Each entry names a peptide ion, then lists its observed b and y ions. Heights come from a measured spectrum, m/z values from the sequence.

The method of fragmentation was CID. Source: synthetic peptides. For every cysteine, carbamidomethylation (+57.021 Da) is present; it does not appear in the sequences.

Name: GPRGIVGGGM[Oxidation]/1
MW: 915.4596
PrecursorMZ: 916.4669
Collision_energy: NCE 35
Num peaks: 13
311.183 17 b3
337.118 8 y4
368.204 6 b4
436.186 12 y5
481.288 11 b5
549.270 6 y6
580.357 23 b6
606.292 20 y7
637.378 6 b7
694.399 17 b8
751.421 100 b9
762.393 83 y8
859.445 7 y9

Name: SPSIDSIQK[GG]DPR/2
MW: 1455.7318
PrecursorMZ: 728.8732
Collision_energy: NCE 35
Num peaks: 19
272.172 79 y2
385.208 3 b4
387.199 4 y3
500.235 8 b5
536.773 1 y8^2+
587.267 2 b6
593.315 3 y9^2+
629.337 11 y4
636.831 12 y10^2+
685.357 3 y11^2+
700.351 7 b7
757.395 20 y5
828.410 4 b8
870.479 5 y6
957.511 14 y7
1070.548 11 b9
1072.538 19 y8
1185.622 100 y9
1272.654 2 y10

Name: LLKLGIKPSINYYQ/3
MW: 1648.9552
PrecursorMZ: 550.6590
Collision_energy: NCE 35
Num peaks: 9
310.140 3 y2
383.781 3 b7^2+
532.366 4 b10^2+
589.387 3 b11^2+
638.460 3 b6
670.919 33 b12^2+
712.401 1 y12^2+
752.450 100 b13^2+
884.415 1 y7

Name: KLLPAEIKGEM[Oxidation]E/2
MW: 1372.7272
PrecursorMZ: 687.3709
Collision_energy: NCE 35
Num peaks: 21
242.186 3 b2
295.096 5 y2
355.270 20 b3
481.160 2 y4
510.239 10 y9^2+
523.360 2 b5
540.327 3 b10^2+
566.781 12 y10^2+
609.255 8 y5
613.844 6 b11^2+
623.323 5 y11^2+
652.403 8 b6
722.339 9 y6
765.487 8 b7
851.382 4 y7
893.582 8 b8
922.419 5 y8
1019.471 100 y9
1079.646 6 b10
1132.555 19 y10
1245.640 10 y11

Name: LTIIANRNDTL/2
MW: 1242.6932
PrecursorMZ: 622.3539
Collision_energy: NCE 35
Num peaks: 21
215.139 4 b2
233.150 7 y2
328.223 7 b3
348.177 2 y3
441.307 14 b4
458.746 1 y8^2+
462.219 4 y4
506.283 13 b9^2+
512.344 11 b5
515.288 26 y9^2+
556.807 100 b10^2+
565.812 5 y10^2+
732.363 35 y6
782.488 10 b7
803.401 55 y7
896.531 6 b8
916.485 34 y8
1011.558 20 b9
1029.569 14 y9
1112.606 3 b10
1130.616 1 y10

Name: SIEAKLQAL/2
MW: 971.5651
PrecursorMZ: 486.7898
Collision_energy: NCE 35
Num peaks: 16
201.123 33 b2
203.139 9 y2
330.166 9 b3
331.198 3 y3
386.732 6 y7^2+
401.203 8 b4
421.243 18 b8^2+
443.274 2 y8^2+
444.282 4 y4
529.298 3 b5
572.377 9 y5
642.382 4 b6
643.414 24 y6
770.441 18 b7
772.456 100 y7
841.478 10 b8

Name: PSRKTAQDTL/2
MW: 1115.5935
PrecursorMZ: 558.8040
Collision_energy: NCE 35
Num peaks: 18
233.150 6 y2
321.190 1 b6^2+
341.193 5 b3
348.177 2 y3
385.219 15 b7^2+
442.733 100 b8^2+
466.762 4 y8^2+
469.288 9 b4
476.235 5 y4
493.257 76 b9^2+
510.278 6 y9^2+
547.272 2 y5
570.336 3 b5
641.373 10 b6
648.320 1 y6
769.432 15 b7
776.415 4 y7
884.458 14 b8

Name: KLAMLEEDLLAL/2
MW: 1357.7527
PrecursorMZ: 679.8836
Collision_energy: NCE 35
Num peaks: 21
203.139 12 y2
242.186 1 b2
313.223 5 b3
316.223 5 y3
429.307 3 y4
444.264 13 b4
522.276 8 b9^2+
544.334 3 y5
557.348 47 b5
578.818 45 b10^2+
614.336 100 b11^2+
686.391 10 b6
802.419 13 y7
815.433 6 b7
915.503 15 y8
930.460 4 b8
1043.544 31 b9
1046.544 3 y9
1117.581 2 y10
1156.628 93 b10
1227.665 14 b11

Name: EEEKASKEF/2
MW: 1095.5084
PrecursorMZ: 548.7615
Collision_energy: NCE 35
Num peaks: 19
166.086 8 y1
259.092 14 b2
295.129 6 y2
355.198 28 y6^2+
388.135 25 b3
401.701 6 b7^2+
419.719 42 y7^2+
423.224 33 y3
466.222 100 b8^2+
484.240 58 y8^2+
510.256 86 y4
516.230 83 b4
581.293 56 y5
587.267 28 b5
674.299 22 b6
709.388 33 y6
802.394 58 b7
838.430 33 y7
931.437 14 b8

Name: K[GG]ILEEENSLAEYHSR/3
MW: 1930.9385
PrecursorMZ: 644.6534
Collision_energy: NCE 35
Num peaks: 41
262.151 11 y2
281.640 4 y4^2+
299.682 2 b4^2+
346.162 4 y5^2+
356.229 23 b2
364.203 1 b5^2+
381.680 12 y6^2+
399.210 20 y3
428.724 1 b6^2+
438.222 6 y7^2+
469.313 22 b3
481.738 8 y8^2+
485.746 3 b7^2+
529.262 18 b8^2+
538.760 7 y9^2+
562.273 43 y4
585.804 5 b9^2+
598.356 10 b4
603.281 13 y10^2+
621.322 6 b10^2+
667.802 13 y11^2+
685.844 3 b11^2+
691.316 46 y5
727.398 7 b5
732.323 22 y12^2+
762.353 86 y6
767.375 3 b12^2+
788.866 100 y13^2+
835.905 12 b13^2+
845.408 16 y14^2+
856.441 9 b6
875.437 15 y7
879.421 4 b14^2+
962.469 7 y8
970.484 5 b7
1057.516 12 b8
1076.512 4 y9
1170.600 5 b9
1205.555 1 y10
1241.637 2 b10
1370.680 2 b11

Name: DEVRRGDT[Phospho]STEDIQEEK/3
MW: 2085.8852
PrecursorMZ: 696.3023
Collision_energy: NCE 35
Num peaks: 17
276.155 2 y2
357.188 1 b6^2+
414.702 7 b7^2+
533.257 1 y4
646.341 8 y5
656.347 1 b5
663.770 100 b11^2+
687.769 9 y11^2+
721.283 4 b12^2+
761.368 1 y6
777.825 2 b13^2+
841.854 3 b14^2+
890.410 4 y7
906.376 6 b15^2+
921.915 3 y15^2+
970.897 2 b16^2+
1259.504 1 y10

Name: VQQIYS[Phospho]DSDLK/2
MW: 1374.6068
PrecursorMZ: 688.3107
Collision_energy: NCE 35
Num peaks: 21
228.134 58 b2
260.197 41 y2
289.145 29 y5^2+
356.193 72 b3
375.224 22 y3
454.176 7 y7^2+
462.256 43 y4
469.277 82 b4
510.718 68 y8^2+
574.747 57 y9^2+
577.283 26 y5
632.340 99 b5
744.281 69 y6
799.339 1 b6
907.344 100 y7
914.366 13 b7
1001.398 6 b8
1020.429 67 y8
1116.425 31 b9
1148.487 29 y9
1229.509 13 b10

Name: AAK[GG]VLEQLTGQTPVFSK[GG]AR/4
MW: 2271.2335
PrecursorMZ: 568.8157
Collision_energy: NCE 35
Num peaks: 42
244.651 4 y3^2+
246.156 4 y2
288.167 2 y4^2+
299.190 1 b5^2+
361.701 16 y5^2+
363.711 7 b6^2+
385.219 7 b3
411.235 2 y6^2+
427.740 19 b7^2+
435.902 18 y11^3+
459.761 9 y7^2+
473.597 13 y12^3+
484.288 41 b4
488.294 6 y3
510.285 20 y8^2+
516.283 12 y13^3+
534.806 45 b9^2+
563.317 2 b10^2+
574.315 2 y9^2+
575.326 10 y4
597.372 14 b5
602.825 47 y10^2+
627.346 5 b11^2+
630.014 8 y16^3+
653.349 100 y11^2+
676.369 8 b17^3+
677.870 3 b12^2+
700.048 4 b18^3+
709.891 26 y12^2+
710.727 67 y17^3+
722.394 22 y5
726.414 10 b6
734.406 3 y18^3+
773.920 11 y13^2+
775.930 2 b14^2+
821.463 2 y6
838.442 2 y14^2+
849.465 2 b15^2+
854.473 13 b7
918.516 6 y7
967.557 5 b8
1014.050 4 b17^2+